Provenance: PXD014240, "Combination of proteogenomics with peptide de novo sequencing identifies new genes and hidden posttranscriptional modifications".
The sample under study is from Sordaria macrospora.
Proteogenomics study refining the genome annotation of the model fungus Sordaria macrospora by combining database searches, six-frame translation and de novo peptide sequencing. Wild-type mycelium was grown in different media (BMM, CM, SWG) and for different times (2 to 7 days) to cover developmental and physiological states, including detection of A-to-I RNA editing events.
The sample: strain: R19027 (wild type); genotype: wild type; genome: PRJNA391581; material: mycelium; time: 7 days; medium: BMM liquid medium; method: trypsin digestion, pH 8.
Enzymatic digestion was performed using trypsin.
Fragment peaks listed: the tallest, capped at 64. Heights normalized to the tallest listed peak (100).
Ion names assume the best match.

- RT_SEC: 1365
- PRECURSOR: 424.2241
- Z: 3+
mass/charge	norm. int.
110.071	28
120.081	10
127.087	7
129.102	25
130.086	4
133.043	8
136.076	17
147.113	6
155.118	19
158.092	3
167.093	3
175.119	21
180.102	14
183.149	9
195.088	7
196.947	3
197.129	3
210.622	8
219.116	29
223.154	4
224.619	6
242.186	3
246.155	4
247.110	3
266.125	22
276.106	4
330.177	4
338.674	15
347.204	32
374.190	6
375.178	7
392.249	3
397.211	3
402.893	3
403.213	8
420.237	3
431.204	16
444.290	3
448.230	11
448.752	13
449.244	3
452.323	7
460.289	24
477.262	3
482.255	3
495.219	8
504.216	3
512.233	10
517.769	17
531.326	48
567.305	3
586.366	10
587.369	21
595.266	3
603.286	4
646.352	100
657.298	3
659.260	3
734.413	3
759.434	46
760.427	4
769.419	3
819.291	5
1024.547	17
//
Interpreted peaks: 175.119 (y1 +R), 246.155 (y2 +A), 347.204 (y3 +T), 460.289 (y4 +L), 531.326 (y5 +A), 646.352 (y6 +D), 759.434 (y7 +I), 448.752 (y8++ +H), 477.262 (y9++ +G), 1024.547 (y10 +A), 247.110 (b2 +M[Oxidation]V), 512.233 (b5 +AGH), 158.092 (y1-NH3), 330.177 (y3-NH3), 448.230 (b5-CH4SO), 219.116 (a2), 402.893 (parent-CH4SO+++), 167.093 (internal GH-CO), 195.088 (internal GH), 266.125 (internal AGH), 110.071 (Imm-H)
Call: M[Oxidation]VAGHIDALTAR
How sure: high
Modifications: oxidation on M1
Formula: C53H91N17O17S
Monoisotopic mass: 1269.6500 Da
Error: +0.4 ppm
Intensity explained: 58%
Bonds covered: 10 of 11
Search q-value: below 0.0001
Neutral mass: 1269.650 Da
Specificity: one end was not made by the enzyme